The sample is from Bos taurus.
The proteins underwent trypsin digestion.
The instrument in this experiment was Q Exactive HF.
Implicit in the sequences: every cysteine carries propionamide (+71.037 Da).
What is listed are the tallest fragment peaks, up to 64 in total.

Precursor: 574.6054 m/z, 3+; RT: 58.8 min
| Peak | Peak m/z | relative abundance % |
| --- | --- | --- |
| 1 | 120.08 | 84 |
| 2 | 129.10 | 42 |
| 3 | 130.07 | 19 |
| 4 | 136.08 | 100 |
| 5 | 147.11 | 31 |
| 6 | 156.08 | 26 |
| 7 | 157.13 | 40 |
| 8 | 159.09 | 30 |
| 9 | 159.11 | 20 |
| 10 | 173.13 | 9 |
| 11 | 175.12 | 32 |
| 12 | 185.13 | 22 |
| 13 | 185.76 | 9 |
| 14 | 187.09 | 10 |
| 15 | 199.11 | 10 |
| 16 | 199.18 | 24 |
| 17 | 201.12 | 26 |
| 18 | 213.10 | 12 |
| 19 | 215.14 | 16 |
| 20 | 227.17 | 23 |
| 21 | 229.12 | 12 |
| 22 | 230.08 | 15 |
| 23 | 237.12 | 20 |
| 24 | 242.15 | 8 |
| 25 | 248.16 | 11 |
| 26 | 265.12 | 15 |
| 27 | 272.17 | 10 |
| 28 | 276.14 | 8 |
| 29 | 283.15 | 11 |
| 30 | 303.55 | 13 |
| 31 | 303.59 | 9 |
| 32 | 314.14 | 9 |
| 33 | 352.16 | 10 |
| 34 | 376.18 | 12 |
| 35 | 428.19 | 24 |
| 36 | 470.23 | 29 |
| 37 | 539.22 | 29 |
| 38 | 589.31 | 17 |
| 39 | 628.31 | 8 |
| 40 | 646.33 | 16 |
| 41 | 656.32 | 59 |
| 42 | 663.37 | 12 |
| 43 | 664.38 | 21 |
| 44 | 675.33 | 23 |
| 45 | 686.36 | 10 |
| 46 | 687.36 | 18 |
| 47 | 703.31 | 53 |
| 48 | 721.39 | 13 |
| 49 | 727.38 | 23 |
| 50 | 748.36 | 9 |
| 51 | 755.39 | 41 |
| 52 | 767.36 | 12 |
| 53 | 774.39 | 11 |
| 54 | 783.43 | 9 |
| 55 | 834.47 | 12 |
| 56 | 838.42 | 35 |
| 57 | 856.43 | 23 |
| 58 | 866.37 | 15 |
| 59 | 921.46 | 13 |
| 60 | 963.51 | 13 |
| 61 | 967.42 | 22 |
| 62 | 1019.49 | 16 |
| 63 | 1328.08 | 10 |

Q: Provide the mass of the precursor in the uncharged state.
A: First m/z − 1.00728, then × 3: 1720.794 Da.

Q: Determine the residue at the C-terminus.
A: Histidine, written H.

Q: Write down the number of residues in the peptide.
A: Residues: 14.

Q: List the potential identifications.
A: RPSEWVTYFQNTGH
Confidence: firm, 99%

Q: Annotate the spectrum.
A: 120.08 -> imm F, 136.08 -> imm Y, 156.08 -> y1, 159.09 -> imm W, 173.13 -> int(VT-CO), 201.12 -> int(VT), 213.10 -> y2, 237.12 -> int(TY-CO), 265.12 -> int(TY), 276.14 -> int(FQ), 352.16 -> y6++, 428.19 -> y4, 470.23 -> b4, 539.22 -> y5-NH3, 656.32 -> b5, 703.31 -> y6, 755.39 -> b6, 838.42 -> b7-H2O, 856.43 -> b7, 866.37 -> y7, 967.42 -> y8, 1019.49 -> b8

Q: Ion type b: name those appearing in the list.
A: b4, b5, b6, b7 and b8.